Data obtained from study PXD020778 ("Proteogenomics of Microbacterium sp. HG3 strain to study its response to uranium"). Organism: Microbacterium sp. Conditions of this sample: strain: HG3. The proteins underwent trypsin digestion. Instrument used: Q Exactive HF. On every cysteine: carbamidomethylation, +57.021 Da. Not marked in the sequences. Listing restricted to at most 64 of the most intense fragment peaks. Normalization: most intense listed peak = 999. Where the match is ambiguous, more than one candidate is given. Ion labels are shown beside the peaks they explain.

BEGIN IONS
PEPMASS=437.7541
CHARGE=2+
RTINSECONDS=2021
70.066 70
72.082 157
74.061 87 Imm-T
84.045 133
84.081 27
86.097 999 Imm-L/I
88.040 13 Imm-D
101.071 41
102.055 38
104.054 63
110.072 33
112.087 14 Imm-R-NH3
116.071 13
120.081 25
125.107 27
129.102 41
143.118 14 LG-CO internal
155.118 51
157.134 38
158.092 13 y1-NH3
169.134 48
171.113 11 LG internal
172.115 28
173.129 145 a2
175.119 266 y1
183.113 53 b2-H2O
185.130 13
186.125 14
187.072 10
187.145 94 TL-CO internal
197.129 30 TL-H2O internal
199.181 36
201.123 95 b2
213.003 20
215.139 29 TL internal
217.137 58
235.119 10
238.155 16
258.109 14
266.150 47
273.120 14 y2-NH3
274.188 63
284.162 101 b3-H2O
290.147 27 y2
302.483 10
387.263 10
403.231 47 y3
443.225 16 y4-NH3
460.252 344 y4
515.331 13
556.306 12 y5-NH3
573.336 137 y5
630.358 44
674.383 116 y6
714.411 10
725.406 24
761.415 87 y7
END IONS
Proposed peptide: LSTLGLDR
Conf.: 0.99
Modifications: none | Chemical formula: C37H67N11O13 | Monoisotopic mass: 873.4920 Da | Precursor mass error: +1.9 ppm | Share of listed intensity explained: 69% | Bonds covered: 7 of 7 | Neutral mass: 873.494 Da | Residues whose order the peaks leave open: none